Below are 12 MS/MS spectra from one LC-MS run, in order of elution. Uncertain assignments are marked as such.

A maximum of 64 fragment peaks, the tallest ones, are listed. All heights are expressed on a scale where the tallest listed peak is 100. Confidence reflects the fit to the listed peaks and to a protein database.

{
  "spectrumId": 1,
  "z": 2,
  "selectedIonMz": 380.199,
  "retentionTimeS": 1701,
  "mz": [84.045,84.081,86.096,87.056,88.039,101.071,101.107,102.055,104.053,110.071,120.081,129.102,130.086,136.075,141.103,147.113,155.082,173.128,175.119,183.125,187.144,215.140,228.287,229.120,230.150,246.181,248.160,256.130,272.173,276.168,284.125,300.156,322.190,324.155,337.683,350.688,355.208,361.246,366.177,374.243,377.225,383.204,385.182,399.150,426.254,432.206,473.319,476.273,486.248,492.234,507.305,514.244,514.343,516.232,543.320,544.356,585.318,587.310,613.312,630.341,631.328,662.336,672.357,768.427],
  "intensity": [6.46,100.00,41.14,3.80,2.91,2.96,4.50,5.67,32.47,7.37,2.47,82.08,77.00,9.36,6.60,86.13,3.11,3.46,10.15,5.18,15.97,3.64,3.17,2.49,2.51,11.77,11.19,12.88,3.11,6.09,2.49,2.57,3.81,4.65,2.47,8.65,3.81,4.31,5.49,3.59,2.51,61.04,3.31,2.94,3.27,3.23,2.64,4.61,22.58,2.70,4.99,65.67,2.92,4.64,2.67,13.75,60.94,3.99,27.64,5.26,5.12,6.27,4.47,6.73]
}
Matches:
1. SN[Ammonia-loss]VDITK - 0.70
Assignments: 147.113: y1 +K, 248.160: y2 +T, 361.246: y3 +I, 476.273: y4 +D, 672.357: y6 +N[Ammonia-loss]V, 284.125: b3 +SN[Ammonia-loss]V, 399.150: b4 +D, 129.102: y1-18, 130.086: y1-17, 230.150: y2-18, 256.130: a3, 84.081: immonium K-17, 86.096: immonium L/I, 88.039: immonium D, 101.107: immonium K

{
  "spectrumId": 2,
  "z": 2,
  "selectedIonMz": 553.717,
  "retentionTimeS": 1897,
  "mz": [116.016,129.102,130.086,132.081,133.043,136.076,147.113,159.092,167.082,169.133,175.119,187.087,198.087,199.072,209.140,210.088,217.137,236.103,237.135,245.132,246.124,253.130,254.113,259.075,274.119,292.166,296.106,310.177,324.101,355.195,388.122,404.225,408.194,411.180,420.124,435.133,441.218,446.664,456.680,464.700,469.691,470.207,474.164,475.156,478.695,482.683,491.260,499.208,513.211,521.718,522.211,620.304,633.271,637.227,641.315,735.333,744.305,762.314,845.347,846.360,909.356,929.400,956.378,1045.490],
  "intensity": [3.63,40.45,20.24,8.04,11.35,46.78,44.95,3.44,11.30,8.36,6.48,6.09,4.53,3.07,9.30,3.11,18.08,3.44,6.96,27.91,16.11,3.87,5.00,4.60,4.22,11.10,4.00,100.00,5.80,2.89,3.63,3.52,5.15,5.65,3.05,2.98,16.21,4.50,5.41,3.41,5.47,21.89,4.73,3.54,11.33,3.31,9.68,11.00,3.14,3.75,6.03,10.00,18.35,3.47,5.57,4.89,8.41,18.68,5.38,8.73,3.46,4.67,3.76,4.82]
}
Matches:
1. NT[Dehydrated]M[Oxidation]EYC[Carbamidomethyl]YK - 0.85
Modified residues: dehydration on T2, oxidation on M3 and carbamidomethylation on C6; Molecular formula: C47H67N11O16S2; Calculated monoisotopic mass: 1105.4209 Da; Explained intensity: 56%; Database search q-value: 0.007
Assignments: 147.113: y1 +K, 310.177: y2 +Y, 470.207: y3 +C[Carbamidomethyl], 633.271: y4 +Y, 762.314: y5 +E, 909.356: y6 +M[Oxidation], 198.087: b2 +NT[Dehydrated], 474.164: b4 +M[Oxidation]E, 637.227: b5 +Y, 129.102: y1-18, 130.086: y1-17, 292.166: y2-18, 744.305: y5-18, 845.347: y6-64, 446.664: y6-17^2+, 521.718: precursor-64^2+, 296.106: YC[Carbamidomethyl]-28 internal, 324.101: YC[Carbamidomethyl] internal, 133.043: immonium C(cam), 136.076: immonium Y

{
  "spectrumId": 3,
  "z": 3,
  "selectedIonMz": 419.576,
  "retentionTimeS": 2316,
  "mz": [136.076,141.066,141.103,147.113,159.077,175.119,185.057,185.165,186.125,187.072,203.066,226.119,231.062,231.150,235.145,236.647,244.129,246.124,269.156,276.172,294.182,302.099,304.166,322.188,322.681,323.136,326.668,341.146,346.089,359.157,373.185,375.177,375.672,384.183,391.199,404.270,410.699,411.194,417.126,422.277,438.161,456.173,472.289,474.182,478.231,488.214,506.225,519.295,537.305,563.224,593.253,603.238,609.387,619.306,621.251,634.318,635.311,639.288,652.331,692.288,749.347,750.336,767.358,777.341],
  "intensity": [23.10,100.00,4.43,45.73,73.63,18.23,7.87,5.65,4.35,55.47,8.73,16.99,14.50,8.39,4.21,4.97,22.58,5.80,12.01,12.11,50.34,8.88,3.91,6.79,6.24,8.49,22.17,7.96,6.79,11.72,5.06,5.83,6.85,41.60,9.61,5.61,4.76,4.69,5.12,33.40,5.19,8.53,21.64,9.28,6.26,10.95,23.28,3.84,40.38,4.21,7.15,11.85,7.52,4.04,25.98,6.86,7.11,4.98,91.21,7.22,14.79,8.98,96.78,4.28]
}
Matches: not identified

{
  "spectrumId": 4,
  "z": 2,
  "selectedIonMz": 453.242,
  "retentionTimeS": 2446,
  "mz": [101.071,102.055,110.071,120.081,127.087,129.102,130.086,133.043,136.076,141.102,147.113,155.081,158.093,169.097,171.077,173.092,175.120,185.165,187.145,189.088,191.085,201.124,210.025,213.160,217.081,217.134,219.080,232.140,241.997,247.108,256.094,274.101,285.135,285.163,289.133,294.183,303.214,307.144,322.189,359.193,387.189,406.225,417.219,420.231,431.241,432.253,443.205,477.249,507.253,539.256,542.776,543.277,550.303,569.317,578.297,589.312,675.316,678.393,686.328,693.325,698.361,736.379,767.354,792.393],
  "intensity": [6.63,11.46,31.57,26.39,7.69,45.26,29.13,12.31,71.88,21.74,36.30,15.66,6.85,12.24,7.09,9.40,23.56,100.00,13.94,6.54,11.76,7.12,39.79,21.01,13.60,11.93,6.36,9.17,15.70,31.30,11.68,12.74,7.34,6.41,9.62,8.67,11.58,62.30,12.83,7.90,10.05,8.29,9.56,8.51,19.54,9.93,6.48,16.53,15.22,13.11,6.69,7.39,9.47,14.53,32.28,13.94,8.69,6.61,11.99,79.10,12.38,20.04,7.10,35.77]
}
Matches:
1. IVDTGLC[Carbamidomethyl]K - 0.99
Modified residues: carbamidomethylation on C7; Molecular formula: C38H68N10O13S; Calculated monoisotopic mass: 904.4688 Da; Explained intensity: 42%; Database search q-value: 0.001; Peptide ends: one end was not made by the enzyme
Assignments: 147.113: y1 +K, 307.144: y2 +C[Carbamidomethyl], 420.231: y3 +L, 477.249: y4 +G, 578.297: y5 +T, 693.325: y6 +D, 792.393: y7 +V, 213.160: b2 +IV, 129.102: y1-18, 130.086: y1-17, 289.133: y2-18, 675.316: y6-18, 185.165: a2, 387.189: DTGL internal, 133.043: immonium C(cam)

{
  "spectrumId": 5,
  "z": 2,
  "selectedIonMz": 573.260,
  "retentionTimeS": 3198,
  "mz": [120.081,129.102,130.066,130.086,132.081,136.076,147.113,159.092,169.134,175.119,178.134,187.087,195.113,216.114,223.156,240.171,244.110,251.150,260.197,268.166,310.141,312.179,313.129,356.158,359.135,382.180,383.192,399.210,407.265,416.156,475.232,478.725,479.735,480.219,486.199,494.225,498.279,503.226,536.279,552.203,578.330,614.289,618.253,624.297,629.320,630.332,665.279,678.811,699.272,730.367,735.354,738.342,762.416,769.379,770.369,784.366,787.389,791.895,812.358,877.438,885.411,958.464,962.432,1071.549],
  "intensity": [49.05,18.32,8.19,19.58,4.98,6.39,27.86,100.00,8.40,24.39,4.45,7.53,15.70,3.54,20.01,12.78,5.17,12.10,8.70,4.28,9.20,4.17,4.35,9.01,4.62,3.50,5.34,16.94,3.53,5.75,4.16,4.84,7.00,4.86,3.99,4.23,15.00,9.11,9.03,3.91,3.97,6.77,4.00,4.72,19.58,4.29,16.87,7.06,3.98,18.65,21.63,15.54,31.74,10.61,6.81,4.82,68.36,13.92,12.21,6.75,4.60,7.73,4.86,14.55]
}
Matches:
1. N[Deamidated]GWGTMVSHR - 0.98
Modified residues: deamidation on N1; Molecular formula: C48H72N16O15S; Calculated monoisotopic mass: 1144.5084 Da; Explained intensity: 38%; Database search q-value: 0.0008
Assignments: 175.119: y1 +R, 312.179: y2 +H, 399.210: y3 +S, 498.279: y4 +V, 629.320: y5 +M, 730.367: y6 +T, 787.389: y7 +G, 359.135: b3 +N[Deamidated]GW, 416.156: b4 +G, 382.180: y3-17, 769.379: y7-18, 770.369: y7-17, 478.725: y8-17^2+, 159.092: immonium W

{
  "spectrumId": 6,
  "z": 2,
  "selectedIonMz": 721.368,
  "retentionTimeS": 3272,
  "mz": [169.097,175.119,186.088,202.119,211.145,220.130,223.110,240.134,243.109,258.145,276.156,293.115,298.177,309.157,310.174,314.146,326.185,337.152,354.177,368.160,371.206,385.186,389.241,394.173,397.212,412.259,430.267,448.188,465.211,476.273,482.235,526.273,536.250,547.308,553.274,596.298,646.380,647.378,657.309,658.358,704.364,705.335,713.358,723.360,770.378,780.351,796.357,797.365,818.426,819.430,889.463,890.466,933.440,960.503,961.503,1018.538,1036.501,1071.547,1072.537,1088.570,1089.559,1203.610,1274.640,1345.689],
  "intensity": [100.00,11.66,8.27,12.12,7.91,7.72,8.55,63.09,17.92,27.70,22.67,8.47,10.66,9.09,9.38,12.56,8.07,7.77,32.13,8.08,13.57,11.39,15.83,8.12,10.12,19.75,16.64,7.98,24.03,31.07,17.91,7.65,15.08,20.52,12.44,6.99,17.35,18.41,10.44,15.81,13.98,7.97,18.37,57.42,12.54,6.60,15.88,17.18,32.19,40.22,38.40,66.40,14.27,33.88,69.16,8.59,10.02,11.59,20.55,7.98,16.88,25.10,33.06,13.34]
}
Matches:
1. PAANQAAGDVASLEK - 0.99
Modified residues: none; Molecular formula: C60H100N18O23; Calculated monoisotopic mass: 1440.7209 Da; Explained intensity: 46%; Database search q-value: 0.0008
Assignments: 276.156: y2 +EK, 389.241: y3 +L, 476.273: y4 +S, 547.308: y5 +A, 646.380: y6 +V, 818.426: y8 +GD, 889.463: y9 +A, 960.503: y10 +A, 1088.570: y11 +Q, 169.097: b2 +PA, 240.134: b3 +A, 354.177: b4 +N, 482.235: b5 +Q, 553.274: b6 +A, 796.357: b9 +AGD, 258.145: y2-18, 337.152: b4-17, 465.211: b5-17, 536.250: b6-17, 326.185: a4, 186.088: AN internal, 243.109: NQ internal, 314.146: ANQ internal, 385.186: AANQ internal

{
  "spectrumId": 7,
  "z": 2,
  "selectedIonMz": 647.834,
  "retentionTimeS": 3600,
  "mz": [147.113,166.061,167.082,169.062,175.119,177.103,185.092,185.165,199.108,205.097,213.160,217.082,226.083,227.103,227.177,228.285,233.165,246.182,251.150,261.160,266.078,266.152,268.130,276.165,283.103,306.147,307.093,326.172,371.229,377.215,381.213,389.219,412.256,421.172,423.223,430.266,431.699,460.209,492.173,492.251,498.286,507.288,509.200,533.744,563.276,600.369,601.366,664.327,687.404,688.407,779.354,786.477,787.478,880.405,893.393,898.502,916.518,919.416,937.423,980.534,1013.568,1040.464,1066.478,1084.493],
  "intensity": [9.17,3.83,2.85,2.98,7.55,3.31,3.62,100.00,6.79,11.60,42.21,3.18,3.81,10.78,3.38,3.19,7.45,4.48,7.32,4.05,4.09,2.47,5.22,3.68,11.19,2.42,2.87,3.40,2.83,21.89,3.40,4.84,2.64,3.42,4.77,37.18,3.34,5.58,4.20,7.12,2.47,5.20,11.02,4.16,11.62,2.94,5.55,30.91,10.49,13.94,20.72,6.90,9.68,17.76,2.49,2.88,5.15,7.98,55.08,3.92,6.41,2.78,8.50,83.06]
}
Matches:
1. GQN[Ammonia-loss]PEVSGIPSVK - 0.45
2. GQ[Ammonia-loss]NPEVSGIPSVK - 0.30
The peaks do not settle the modification site.
Assignments, assuming the first: 147.113: y1 +K, 246.182: y2 +V, 430.266: y4 +PS, 600.369: y6 +GI, 687.404: y7 +S, 786.477: y8 +V, 283.103: b3 +GQN[Ammonia-loss], 509.200: b5 +PE, 412.256: y4-18, 169.062: b2-17, 266.078: b3-17, 492.173: b5-17

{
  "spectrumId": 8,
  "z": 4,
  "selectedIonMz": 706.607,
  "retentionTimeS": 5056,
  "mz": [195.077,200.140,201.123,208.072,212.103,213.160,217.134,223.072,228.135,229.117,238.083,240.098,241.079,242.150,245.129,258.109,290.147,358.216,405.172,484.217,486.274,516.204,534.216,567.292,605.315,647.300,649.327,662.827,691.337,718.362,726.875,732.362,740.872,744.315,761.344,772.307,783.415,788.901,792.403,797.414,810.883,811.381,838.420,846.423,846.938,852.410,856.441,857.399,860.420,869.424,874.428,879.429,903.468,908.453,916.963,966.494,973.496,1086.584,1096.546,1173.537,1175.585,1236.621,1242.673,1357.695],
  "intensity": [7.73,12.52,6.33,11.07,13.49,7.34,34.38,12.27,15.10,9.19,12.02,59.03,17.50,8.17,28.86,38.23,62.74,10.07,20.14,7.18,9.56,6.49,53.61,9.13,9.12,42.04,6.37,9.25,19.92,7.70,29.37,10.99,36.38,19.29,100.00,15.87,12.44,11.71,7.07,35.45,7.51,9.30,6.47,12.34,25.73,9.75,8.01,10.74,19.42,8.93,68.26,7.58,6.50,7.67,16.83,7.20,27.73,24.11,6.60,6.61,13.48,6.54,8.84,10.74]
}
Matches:
1. EQPFLQYHTHK[Carbamidomethyl]DGVLVINIEDDR - 0.30
2. EQPFLQYHTH[Carbamidomethyl]KDGVLVINIEDDR - 0.20
3. EQPFLQYH[Carbamidomethyl]THKDGVLVINIEDDR - 0.20
The peaks do not settle the modification site.
Assignments, assuming the first: 290.147: y2 +DR, 405.172: y3 +D, 534.216: y4 +E, 647.300: y5 +I, 761.344: y6 +N, 874.428: y7 +I, 973.496: y8 +V, 1086.584: y9 +L, 1242.673: y11 +GV, 1357.695: y12 +D, 258.109: b2 +EQ, 869.424: b14^2+, 516.204: y4-18, 744.315: y6-17, 857.399: y7-17, 1096.546: y18-17^2+, 240.098: b2-18, 241.079: b2-17, 484.217: b4-18, 810.883: b13-18^2+, 811.381: b13-17^2+, 860.420: b14-18^2+, 916.963: b15-18^2+, 966.494: b16-18^2+, 200.140: IN-28 internal, 213.160: VL internal, 217.134: PF-28 internal, 228.135: IN internal, 242.150: LQ internal, 245.129: PF internal, 358.216: PFL internal, 486.274: QPFL internal

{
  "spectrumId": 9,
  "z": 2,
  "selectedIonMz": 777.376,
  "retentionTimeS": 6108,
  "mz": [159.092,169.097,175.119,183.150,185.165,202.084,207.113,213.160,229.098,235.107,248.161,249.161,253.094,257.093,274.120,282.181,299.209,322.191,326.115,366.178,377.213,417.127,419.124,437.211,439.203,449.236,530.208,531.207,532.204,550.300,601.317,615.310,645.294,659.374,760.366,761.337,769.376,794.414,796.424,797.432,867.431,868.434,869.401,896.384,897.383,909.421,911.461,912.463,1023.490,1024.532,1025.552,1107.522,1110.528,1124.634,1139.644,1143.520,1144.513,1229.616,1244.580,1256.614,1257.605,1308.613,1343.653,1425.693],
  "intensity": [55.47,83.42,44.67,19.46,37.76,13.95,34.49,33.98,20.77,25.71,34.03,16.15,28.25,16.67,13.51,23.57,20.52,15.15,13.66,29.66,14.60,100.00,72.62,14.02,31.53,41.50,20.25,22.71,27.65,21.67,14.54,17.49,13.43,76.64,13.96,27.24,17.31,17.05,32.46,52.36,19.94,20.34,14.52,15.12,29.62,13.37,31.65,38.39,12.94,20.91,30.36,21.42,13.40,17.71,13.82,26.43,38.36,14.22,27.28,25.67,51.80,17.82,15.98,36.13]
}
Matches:
1. C[Pyro-carbamidomethyl]IC[Carbamidomethyl]LLDHPISNTK - 0.75
Assignments: 248.161: y2 +TK, 449.236: y4 +SN, 659.374: y6 +PI, 911.461: y8 +DH, 257.093: b2 +C[Pyro-carbamidomethyl]I, 417.127: b3 +C[Carbamidomethyl], 530.208: b4 +L, 229.098: a2, 366.178: LDH internal

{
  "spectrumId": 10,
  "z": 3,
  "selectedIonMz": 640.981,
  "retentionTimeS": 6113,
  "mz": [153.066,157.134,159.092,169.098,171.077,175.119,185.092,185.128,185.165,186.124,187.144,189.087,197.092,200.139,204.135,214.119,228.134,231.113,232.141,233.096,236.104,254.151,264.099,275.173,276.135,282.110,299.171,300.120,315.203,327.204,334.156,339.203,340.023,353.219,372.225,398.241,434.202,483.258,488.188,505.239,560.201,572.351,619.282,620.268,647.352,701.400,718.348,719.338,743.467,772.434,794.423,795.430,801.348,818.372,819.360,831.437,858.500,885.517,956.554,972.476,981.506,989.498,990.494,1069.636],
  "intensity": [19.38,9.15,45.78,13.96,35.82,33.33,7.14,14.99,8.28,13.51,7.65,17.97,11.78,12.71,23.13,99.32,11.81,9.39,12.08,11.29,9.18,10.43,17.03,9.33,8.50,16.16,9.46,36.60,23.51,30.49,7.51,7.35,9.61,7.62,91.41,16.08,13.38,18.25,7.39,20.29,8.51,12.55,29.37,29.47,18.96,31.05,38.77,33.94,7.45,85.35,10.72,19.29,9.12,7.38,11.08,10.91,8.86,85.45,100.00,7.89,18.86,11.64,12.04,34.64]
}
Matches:
1. QFN[Deamidated]DALELGTIVNASGDR - 0.85
Modified residues: deamidation on N3; Molecular formula: C81H129N23O31; Calculated monoisotopic mass: 1919.9225 Da; Explained intensity: 15%; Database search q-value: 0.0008
Assignments: 175.119: y1 +R, 434.202: y4 +SGD, 505.239: y5 +A, 619.282: y6 +N, 718.348: y7 +V, 831.437: y8 +I, 989.498: y10 +GT, 276.135: b2 +QF, 819.360: b7, 972.476: y10-17, 560.201: b5-17, 801.348: b7-18, 990.494: y10 13C

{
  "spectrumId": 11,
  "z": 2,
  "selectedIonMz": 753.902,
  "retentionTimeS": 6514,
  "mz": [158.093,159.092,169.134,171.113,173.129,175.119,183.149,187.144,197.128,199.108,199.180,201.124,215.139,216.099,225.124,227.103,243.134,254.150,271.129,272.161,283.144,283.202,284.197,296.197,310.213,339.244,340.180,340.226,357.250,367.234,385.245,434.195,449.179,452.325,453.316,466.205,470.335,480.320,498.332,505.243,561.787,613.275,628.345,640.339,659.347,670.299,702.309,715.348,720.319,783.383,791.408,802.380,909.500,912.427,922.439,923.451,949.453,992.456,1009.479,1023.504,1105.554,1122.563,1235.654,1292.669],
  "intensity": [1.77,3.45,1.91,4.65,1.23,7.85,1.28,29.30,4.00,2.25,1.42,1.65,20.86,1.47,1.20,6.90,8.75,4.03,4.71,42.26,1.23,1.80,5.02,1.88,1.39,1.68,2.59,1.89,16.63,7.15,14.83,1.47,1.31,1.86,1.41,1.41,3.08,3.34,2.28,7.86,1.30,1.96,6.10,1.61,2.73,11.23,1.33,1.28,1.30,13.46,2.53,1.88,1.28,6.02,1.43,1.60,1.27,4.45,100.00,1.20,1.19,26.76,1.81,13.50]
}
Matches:
1. TLGILPEIGFQM[Dioxidation]R - 0.85
Modified residues: dioxidation on M12; Molecular formula: C67H111N17O20S; Calculated monoisotopic mass: 1505.7912 Da; Explained intensity: 86%; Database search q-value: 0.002
Assignments: 175.119: y1 +R, 466.205: y3 +QM[Dioxidation], 613.275: y4 +F, 670.299: y5 +G, 783.383: y6 +I, 912.427: y7 +E, 1009.479: y8 +P, 505.243: y8^2+, 1122.563: y9 +L, 561.787: y9^2+, 1235.654: y10 +I, 1292.669: y11 +G, 215.139: b2 +TL, 272.161: b3 +G, 385.245: b4 +I, 498.332: b5 +L, 158.093: y1-17, 449.179: y3-17, 992.456: y8-17, 197.128: b2-18, 254.150: b3-18, 367.234: b4-18, 480.320: b5-18, 187.144: a2, 357.250: a4, 470.335: a5, 171.113: LG internal, 199.108: PE-28 internal, 225.124: EI-18 internal, 227.103: PE internal, 243.134: EI internal, 284.197: LGI internal

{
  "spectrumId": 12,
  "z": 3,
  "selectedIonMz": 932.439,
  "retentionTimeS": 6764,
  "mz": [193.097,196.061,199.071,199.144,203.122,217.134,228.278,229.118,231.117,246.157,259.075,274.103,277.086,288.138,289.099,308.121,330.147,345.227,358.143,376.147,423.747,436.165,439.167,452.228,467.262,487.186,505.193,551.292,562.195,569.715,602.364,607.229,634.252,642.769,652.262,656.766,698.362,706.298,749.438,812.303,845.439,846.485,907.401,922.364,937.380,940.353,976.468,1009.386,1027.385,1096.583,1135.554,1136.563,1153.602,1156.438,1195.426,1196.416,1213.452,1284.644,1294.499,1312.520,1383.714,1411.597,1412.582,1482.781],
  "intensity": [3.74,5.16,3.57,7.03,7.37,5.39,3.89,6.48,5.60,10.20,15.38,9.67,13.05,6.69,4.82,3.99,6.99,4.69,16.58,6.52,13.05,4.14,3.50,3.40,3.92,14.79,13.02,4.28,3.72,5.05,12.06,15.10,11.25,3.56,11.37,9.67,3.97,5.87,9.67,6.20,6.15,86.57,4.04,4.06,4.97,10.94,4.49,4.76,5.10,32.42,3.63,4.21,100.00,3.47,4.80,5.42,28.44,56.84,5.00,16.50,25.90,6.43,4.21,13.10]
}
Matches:
1. EM[Oxidation]VEFC[Carbamidomethyl]QSEGVVVMGYSPFGSLVAR as its M+1 isotope - 0.99
Modified residues: oxidation on M2 and carbamidomethylation on C6; Molecular formula: C122H188N30O39S3; Calculated monoisotopic mass: 2793.2812 Da; Explained intensity: 82%; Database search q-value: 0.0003
Assignments: 246.157: y2 +AR, 345.227: y3 +V, 602.364: y6 +GSL, 749.438: y7 +F, 846.485: y8 +P, 423.747: y8^2+, 467.262: y9^2+ +S, 1096.583: y10 +Y, 1153.602: y11 +G, 1284.644: y12 +M, 1383.714: y13 +V, 1482.781: y14 +V, 277.086: b2 +EM[Oxidation], 505.193: b4 +VE, 652.262: b5 +F, 812.303: b6 +C[Carbamidomethyl], 940.353: b7 +Q, 1027.385: b8 +S, 1156.438: b9 +E, 1213.452: b10 +G, 1312.520: b11 +V, 1411.597: b12 +V, 259.075: b2-18, 358.143: b3-18, 487.186: b4-18, 634.252: b5-18, 1009.386: b8-18, 1196.416: b10-17, 1294.499: b11-18, 199.144: VV internal, 203.122: VM-28 internal, 229.118: VE internal, 231.117: VM internal, 274.103: SEG internal, 288.138: VMG internal, 289.099: C[Carbamidomethyl]Q internal, 436.165: FC[Carbamidomethyl]Q internal, 439.167: MGYS internal

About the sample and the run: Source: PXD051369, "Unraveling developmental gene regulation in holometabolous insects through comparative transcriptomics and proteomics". The material is from Bombyx mori. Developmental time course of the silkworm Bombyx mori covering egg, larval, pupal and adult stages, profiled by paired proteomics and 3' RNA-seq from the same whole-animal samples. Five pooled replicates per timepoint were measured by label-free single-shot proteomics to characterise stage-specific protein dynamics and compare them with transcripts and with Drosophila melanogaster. Conditions of this sample: material: whole animal; time: egg, freshly laid (white); stage: egg. Proteins were digested with trypsin. MS2 spectra: HCD, acquired on Orbitrap Exploris 480.